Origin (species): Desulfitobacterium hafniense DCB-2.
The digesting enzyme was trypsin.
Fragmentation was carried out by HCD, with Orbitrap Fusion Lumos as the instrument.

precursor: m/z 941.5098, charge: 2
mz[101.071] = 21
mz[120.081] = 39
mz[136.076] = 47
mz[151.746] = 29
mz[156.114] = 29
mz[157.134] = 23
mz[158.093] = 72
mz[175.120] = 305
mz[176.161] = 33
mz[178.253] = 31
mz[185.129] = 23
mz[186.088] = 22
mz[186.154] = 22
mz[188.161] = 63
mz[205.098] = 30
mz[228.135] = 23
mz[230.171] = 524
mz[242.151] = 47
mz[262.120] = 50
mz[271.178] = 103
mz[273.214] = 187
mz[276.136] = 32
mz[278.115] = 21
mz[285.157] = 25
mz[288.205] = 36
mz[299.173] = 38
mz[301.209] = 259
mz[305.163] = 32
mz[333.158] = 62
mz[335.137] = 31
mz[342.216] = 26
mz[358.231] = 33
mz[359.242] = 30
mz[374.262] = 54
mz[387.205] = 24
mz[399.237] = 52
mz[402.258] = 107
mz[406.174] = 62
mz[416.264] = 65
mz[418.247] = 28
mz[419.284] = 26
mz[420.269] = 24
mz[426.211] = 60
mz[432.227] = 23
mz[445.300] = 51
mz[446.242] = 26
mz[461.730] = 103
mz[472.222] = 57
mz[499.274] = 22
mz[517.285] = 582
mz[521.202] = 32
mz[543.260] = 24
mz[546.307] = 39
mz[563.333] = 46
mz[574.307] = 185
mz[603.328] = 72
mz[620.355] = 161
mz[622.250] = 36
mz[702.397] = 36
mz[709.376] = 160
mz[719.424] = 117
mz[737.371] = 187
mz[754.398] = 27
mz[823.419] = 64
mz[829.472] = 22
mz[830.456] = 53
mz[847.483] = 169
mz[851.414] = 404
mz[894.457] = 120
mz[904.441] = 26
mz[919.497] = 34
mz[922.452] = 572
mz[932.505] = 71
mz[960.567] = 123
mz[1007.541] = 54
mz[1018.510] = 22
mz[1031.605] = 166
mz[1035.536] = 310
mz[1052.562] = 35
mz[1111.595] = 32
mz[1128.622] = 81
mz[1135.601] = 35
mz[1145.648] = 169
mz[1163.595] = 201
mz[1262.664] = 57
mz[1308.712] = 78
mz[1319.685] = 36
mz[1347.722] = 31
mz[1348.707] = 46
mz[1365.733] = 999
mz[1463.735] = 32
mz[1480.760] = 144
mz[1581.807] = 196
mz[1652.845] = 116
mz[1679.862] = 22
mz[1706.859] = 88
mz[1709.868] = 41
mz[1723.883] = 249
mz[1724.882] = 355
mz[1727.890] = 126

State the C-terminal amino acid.
R (arginine).

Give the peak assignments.
101.07	imm(Q)
120.08	imm(F)
136.08	imm(Y)
157.13	int(AI-CO)
158.09	y1-NH3
175.12	y1
185.13	int(AI)
186.09	int(NA)
205.10	int(GF)
228.14	int(QV)
230.17	intact tag
242.15	int(IQ)
262.12	int(GFG)
271.18	y2-NH3
273.21	a1
276.14	int(FGA)
278.12	int(YN)
285.16	int(QVG)
288.21	y2
299.17	int(NAI)
301.21	b1
333.16	int(GFGA)
335.14	int(GYN)
342.22	y3-NH3
359.24	y3
374.26	a2
399.24	y4-NH3
402.26	b2
406.17	int(GYNA)
416.26	y4
432.23	int(QVGF)
499.27	b3-H2O
517.29	b3
546.31	y5-NH3
563.33	y5
574.31	b4
603.33	y6-NH3
620.36	y6
702.40	y7-NH3
709.38	a5
719.42	y7
737.37	b5
823.42	a6
830.46	y8-NH3
847.48	y8
851.41	b6
894.46	a7
904.44	b7-H2O
922.45	b7
932.51	prec-H2O(2+)
960.57	y9
1007.54	a8
1018.51	b8-NH3
1031.61	y10
1035.54	b8
1128.62	y11-NH3
1135.60	a9
1145.65	y11
1163.60	b9
1262.66	b10
1308.71	y12
1319.69	b11
1348.71	y13-NH3
1365.73	y13
1463.74	y14-NH3
1480.76	y14
1581.81	y15

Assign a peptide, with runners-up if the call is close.
* [+229.1629]-ATDGYNAIQVGFGALR (very high)

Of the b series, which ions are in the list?
b1, b2, b3, b4, b5, b6, b7, b8, b9, b10 and b11.

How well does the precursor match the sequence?
The m/z should be 941.5047 in theory, so the error is +5.5 ppm.